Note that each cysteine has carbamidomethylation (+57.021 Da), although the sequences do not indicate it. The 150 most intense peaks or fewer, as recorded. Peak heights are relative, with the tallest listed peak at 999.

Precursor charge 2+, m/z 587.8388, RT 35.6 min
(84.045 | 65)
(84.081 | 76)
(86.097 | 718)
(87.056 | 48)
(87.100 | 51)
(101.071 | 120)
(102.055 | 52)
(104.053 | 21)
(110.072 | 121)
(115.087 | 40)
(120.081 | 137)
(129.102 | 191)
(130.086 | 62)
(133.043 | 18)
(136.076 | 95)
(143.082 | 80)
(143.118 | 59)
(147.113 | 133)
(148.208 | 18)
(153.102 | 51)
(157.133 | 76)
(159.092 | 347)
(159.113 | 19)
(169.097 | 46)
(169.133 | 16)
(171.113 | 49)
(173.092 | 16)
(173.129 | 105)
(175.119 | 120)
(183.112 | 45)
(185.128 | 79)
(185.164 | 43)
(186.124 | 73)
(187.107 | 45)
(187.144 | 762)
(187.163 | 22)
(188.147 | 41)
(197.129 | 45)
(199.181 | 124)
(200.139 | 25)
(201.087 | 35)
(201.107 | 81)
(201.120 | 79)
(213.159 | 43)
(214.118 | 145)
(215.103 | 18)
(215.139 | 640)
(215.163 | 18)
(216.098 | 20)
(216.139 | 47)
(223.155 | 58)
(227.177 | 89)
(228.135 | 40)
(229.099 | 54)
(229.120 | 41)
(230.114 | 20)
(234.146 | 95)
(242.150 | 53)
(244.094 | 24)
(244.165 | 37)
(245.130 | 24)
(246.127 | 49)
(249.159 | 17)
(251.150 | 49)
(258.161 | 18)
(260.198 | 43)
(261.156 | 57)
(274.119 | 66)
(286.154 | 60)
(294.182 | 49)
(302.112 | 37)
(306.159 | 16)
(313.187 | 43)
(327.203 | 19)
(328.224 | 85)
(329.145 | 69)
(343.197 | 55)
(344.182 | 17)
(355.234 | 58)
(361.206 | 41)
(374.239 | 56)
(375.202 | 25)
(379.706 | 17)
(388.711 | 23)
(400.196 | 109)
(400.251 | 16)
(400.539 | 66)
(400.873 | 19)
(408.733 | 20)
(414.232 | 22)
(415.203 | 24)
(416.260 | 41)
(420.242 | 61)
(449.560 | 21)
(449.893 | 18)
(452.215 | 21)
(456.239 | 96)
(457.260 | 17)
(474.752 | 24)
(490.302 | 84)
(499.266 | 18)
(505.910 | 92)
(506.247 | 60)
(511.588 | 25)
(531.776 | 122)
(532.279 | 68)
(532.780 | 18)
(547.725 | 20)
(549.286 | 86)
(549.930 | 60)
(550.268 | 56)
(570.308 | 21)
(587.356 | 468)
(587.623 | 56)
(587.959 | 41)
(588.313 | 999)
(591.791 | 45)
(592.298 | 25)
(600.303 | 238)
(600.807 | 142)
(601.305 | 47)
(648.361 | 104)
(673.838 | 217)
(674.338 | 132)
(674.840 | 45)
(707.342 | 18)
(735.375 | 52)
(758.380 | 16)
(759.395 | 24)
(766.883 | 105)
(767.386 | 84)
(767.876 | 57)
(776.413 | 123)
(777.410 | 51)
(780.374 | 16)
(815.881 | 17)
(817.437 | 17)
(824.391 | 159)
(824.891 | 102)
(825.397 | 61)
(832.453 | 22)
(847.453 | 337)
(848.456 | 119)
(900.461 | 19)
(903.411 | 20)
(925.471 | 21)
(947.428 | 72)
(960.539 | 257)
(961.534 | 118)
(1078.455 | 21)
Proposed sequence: TLIAQVESVSK - almost certain
Backbone bonds with an ion: 8 of 10 | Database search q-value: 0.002 | Species: Psylliodes chrysocephalus | Precursor neutral mass: 1173.663 Da | Cleavage: one end was not made by the enzyme
Fragment ions: 84.045 [immonium E-H2O]; 84.081 [immonium K-NH3]; 86.097 [immonium L/I]; 87.100 [immonium L/I isotope]; 101.071 [immonium Q]; 102.055 [immonium E]; 129.102 [y1-H2O]; 130.086 [y1-NH3]; 147.113 [y1]; 187.144 [a2]; 188.147 [a2 isotope]; 197.129 [b2-H2O]; 215.139 [b2]; 234.146 [y2]; 313.187 [internal IAQ]; 328.224 [b3]; 379.706 [y7-H2O^2]; 388.711 [y7^2]; 420.242 [y4]; 549.286 [y5]; 648.361 [y6]; 759.395 [y7-NH3]; 776.413 [y7]; 777.410 [y7 isotope]; 847.453 [y8]; 848.456 [y8 isotope]; 960.539 [y9]

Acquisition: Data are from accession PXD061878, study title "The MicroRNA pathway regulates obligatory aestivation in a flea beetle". The material is from Psylliodes chrysocephalus. The study asks whether the microRNA pathway regulates obligatory summer dormancy (aestivation) in the cabbage stem flea beetle. Female adults fed dsRNA against Dicer-1 and Drosha, or control dsRNA against GFP, were sampled before aestivation (5 days) and during aestivation (15 days), with controls also at 30 days. Whole-body proteomes were compared by label-free quantification. The digesting enzyme was trypsin. Acquisition: HCD on Q Exactive.